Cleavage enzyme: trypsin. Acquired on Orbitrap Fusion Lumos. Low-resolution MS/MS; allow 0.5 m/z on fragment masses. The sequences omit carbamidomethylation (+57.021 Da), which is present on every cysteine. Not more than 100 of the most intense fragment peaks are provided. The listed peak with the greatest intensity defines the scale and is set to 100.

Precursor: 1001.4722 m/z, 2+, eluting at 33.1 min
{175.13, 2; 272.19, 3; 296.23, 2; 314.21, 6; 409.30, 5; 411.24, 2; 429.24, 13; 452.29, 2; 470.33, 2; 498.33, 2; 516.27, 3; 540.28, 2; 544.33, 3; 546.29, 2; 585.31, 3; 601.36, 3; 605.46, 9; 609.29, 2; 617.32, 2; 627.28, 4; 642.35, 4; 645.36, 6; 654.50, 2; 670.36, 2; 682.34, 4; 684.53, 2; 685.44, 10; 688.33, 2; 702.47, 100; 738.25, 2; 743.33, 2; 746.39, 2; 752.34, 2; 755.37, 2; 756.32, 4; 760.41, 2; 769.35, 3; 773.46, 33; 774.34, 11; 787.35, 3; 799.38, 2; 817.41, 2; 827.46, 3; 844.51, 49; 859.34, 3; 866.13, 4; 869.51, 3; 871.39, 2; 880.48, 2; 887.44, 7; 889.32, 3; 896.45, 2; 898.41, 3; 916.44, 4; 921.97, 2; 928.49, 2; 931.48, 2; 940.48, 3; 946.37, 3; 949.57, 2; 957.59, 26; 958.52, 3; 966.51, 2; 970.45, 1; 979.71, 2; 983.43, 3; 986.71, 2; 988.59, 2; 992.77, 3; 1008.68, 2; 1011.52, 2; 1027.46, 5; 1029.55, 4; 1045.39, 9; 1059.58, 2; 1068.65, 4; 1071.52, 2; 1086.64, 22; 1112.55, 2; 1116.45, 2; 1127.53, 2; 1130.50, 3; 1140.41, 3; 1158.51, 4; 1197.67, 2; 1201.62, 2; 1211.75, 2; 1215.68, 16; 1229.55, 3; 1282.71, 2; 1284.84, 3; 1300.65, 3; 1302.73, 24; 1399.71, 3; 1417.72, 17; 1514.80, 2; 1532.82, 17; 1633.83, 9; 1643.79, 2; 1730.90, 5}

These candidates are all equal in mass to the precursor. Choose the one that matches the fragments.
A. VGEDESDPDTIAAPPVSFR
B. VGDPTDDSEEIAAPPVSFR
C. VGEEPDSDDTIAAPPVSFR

Final answer: B, VGDPTDDSEEIAAPPVSFR. In terms of matched b and y ions, the counts are 13 for A, 25 for B and 14 for C.

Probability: 0.99
Marked peaks: 175.13 (y1); 272.19 (b3); 409.30 (y3); 452.29 (b5-H2O); 470.33 (b5); 585.31 (b6); 605.46 (y5); 682.34 (b7-H2O); 685.44 (y6-NH3); 702.47 (y6); 769.35 (b8-H2O); 773.46 (y7); 774.34 (y7 iso1); 787.35 (b8); 817.41 (y15^2+); 827.46 (y8-NH3); 844.51 (y8); 866.13 (y16^2+); 898.41 (b9-H2O); 916.44 (b9); 940.48 (y9-NH3); 957.59 (y9); 958.52 (y9 iso1); 1027.46 (b10-H2O); 1045.39 (b10); 1068.65 (y10-H2O); 1086.64 (y10); 1130.50 (a11); 1158.51 (b11); 1197.67 (y11-H2O); 1215.68 (y11); 1229.55 (b12); 1284.84 (y12-H2O); 1300.65 (b13); 1302.73 (y12); 1399.71 (y13-H2O); 1417.72 (y13); 1514.80 (y14-H2O); 1532.82 (y14); 1633.83 (y15); 1730.90 (y16)